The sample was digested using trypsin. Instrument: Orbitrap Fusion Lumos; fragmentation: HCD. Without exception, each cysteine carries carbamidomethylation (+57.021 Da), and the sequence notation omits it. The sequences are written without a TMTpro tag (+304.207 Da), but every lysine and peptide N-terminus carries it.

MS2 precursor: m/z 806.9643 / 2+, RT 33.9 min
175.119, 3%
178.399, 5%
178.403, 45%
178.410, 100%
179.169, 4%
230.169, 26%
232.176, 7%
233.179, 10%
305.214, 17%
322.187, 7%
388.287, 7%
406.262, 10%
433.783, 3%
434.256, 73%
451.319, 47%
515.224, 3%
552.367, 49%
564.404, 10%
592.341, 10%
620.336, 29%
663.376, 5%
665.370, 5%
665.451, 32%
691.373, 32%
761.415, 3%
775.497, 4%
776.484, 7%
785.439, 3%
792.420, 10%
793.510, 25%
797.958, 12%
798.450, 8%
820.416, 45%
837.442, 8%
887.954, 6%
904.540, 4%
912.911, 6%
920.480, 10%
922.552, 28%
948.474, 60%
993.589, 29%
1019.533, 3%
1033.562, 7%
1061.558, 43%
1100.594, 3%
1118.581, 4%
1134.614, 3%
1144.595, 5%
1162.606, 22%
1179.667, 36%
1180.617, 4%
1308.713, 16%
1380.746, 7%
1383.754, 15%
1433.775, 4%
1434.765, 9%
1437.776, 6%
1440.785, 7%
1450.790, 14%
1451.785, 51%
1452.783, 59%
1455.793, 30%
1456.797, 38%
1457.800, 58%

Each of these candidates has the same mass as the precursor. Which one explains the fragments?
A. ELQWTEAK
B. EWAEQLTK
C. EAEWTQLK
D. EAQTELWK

B - EWAEQLTK. In terms of matched b and y ions, the counts are 4 for A, 14 for B, 7 for C and 4 for D.

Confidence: 0.99
Ion assignments:
- 451.319: y1 +K
- 552.367: y2 +T
- 665.451: y3 +L
- 793.510: y4 +Q
- 922.552: y5 +E
- 993.589: y6 +A
- 1179.667: y7 +W
- 434.256: b1 +E
- 620.336: b2 +W
- 691.373: b3 +A
- 820.416: b4 +E
- 948.474: b5 +Q
- 1061.558: b6 +L
- 1162.606: b7 +T
- 775.497: y4-18
- 776.484: y4-17
- 904.540: y5-18
- 1144.595: b7-18
- 406.262: a1
- 592.341: a2
- 663.376: a3
- 792.420: a4
- 920.480: a5
- 1033.562: a6
- 1134.614: a7
- 797.958: precursor-18^2+
- 798.450: precursor-17^2+
- 515.224: internal-WAEQ
- 305.214: cleaved tag